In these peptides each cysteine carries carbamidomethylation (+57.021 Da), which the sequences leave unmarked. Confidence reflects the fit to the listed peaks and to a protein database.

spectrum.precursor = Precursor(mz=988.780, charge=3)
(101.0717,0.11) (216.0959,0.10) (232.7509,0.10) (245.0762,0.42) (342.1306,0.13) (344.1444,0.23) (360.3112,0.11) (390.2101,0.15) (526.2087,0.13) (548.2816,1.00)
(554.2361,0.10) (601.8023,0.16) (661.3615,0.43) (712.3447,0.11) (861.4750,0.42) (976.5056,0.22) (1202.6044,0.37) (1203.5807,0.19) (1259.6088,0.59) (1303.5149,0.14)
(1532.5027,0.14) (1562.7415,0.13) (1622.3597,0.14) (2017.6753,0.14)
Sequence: EDVAEDTKDGGGEVSSQ(deam)GPEDSLLGTQSR - 0.70; EDVAEDTKDGGGEVSSQGPEDSLLGTQSR via the M+1 peak - 0.20
Protein: GEM-interacting protein (GMIP, Q9P107); Position in protein: 834-862
Matched peaks for the first candidate:
  548.2816 y5
  1259.6088 y12
  661.3615 y6
  245.0762 b2
  861.4750 y8
  1202.6044 y11
  344.1444 b3
  976.5056 y9
  601.8023 y11^2
  390.2101 y3
  1303.5149 b13
  1562.7415 y15
  526.2087 b5-18
  342.1306 int(PED)
  101.0717 imm(Q)
  216.0959 int(QS)

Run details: Source organism: Homo sapiens. Sample details: strain: MCF7; material: cell line. The proteins underwent trypsin digestion. Precursor fragmentation: HCD.